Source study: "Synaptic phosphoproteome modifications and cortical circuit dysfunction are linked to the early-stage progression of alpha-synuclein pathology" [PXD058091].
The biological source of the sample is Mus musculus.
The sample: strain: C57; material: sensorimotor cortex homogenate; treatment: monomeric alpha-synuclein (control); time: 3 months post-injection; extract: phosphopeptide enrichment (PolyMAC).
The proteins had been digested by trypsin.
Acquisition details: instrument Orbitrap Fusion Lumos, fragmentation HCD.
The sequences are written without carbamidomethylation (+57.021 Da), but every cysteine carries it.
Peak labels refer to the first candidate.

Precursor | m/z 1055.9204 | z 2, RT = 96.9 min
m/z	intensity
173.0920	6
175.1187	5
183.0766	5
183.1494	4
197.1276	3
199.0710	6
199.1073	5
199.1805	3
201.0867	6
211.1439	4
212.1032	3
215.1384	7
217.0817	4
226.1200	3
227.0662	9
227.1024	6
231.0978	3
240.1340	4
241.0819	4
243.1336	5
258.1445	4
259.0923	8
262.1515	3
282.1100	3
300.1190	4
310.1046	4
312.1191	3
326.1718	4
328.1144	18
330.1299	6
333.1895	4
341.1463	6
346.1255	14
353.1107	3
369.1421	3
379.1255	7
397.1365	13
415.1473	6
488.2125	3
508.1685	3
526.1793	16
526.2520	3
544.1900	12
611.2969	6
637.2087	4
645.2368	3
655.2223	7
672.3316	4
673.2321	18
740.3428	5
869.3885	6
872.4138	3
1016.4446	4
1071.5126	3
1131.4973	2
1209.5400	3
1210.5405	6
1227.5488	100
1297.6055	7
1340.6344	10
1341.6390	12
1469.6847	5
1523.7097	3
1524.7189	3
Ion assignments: 175.1187 (y1+ +R) | 262.1515 (y2+ +S) | 333.1895 (y3+ +A) | 611.2969 (y5+ +MF) | 740.3428 (y6+ +E) | 869.3885 (y7+ +E) | 1016.4446 (y8+ +F) | 1227.5488 (y10+ +PN) | 1340.6344 (y11+ +I) | 1469.6847 (y12+ +E) | 346.1255 (b3+ +[+42.0106]-SDT) | 1209.5400 (y10-H2O+) | 227.0662 (b2-H2O+) | 328.1144 (b3-H2O+) | 415.1473 (b4-H3PO4+) | 544.1900 (b5-H3PO4+) | 673.2321 (b6-H3PO4+) | 217.0817 (a2+) | 183.1494 (int. IP-CO) | 211.1439 (int. IP) | 212.1032 (int. PN) | 215.1384 (int. EI-CO) | 231.0978 (int. EE-CO) | 241.0819 (int. EE-H2O) | 243.1336 (int. EI) | 259.0923 (int. EE) | 488.2125 (int. PNFE) | 1341.6390 (y11+ 13C)
Sequence: [+42.0106]-SDTS[+79.9663]EEIPNFEEMFASR
Estimated confidence: 80%
Alternative assignments: [+42.0106]-S[+79.9663]DTSEEIPNFEEMFASR (15%)
These differ only in where the modification sits.
Protein's organism: Mus musculus; Neutral mass: 2109.826 Da